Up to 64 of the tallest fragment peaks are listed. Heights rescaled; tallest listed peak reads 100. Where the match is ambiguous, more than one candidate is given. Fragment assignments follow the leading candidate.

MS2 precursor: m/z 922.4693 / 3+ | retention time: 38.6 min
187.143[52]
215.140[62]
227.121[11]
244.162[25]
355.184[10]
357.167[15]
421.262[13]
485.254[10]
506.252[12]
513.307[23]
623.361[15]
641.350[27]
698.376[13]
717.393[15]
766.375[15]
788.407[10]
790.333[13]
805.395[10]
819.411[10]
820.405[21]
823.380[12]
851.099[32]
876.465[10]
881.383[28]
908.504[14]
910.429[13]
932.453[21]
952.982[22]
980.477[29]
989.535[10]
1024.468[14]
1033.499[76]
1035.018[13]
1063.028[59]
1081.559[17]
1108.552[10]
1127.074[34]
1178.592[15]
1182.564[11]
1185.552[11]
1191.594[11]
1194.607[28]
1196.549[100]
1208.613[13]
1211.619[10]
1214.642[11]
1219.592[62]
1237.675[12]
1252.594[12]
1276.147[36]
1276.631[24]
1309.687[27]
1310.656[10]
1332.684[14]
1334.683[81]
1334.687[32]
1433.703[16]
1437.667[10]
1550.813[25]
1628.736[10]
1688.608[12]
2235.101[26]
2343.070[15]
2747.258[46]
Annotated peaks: 421.262 (y3); 766.375 (y6); 881.383 (y7); 980.477 (y8); 1108.552 (y9); 1334.683 (y11); 1433.703 (y12); 717.393 (y12²⁺); 952.982 (y17²⁺); 1063.028 (y19²⁺); 1127.074 (y20²⁺); 1219.592 (y22²⁺); 1276.147 (y23²⁺); 851.099 (y23³⁺); 215.140 (b2); 513.307 (b5); 641.350 (b6); 698.376 (b7); 932.453 (b9); 1033.499 (b10); 1332.684 (b13); 908.504 (y16-H2O²⁺); 2235.101 (y20-H2O); 1182.564 (y21-NH3²⁺); 623.361 (b6-H2O); 187.143 (a2); 1276.631 (y23²⁺ iso1)
Rank 1: TLLGQQGYATLADVPEKVDMVDVFR, probability 99%
Chemical formula: C123H197N31O39S
Precursor mass error: -8.9 ppm
Share of listed intensity explained: 56%
Observed mass: 2764.386 Da

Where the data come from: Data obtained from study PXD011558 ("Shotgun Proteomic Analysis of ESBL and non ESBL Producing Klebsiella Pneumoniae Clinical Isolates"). Organism: Klebsiella pneumoniae subsp. pneumoniae KP5-1. Digestion of the proteins employed trypsin. The instrument was TripleTOF 5600.